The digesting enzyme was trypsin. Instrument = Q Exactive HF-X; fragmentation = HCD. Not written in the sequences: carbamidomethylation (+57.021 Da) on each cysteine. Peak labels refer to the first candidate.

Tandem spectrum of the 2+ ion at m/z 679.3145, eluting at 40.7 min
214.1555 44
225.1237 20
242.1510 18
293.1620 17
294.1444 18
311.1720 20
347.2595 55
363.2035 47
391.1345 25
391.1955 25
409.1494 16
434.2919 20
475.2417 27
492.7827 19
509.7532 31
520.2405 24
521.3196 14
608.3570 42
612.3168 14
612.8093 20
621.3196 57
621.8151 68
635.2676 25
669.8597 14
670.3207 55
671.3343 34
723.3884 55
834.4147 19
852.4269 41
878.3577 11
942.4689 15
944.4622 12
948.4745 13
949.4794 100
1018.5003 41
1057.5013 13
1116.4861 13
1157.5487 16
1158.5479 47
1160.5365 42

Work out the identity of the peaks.
a2 214.1555, b2-NH3 225.1237, b2 242.1510, b3-H3PO4 311.1720, y3 347.2595, b3-H2O 391.1345, b3 409.1494, y4 434.2919, y9 2+ 475.2417, y10-H3PO4 2+ 509.7532, y5 521.3196, y6 608.3570, y7 723.3884, y8-H2O 834.4147, y8 852.4269, y9 949.4794, y10-H3PO4 1018.5003, y10 1116.4861

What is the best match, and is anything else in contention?
QLS[+79.9663]PEDSSSPVK[+4.0251]
Probability: 99%

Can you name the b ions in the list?
b2 and b3.

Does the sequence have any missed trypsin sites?
The peptide contains none.

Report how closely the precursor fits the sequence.
Calculated m/z: 679.3129; error: +2.4 ppm.

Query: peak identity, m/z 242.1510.
At m/z 242.1510 the ion is b2, which denotes the first 2 residues (QL), charge 1+.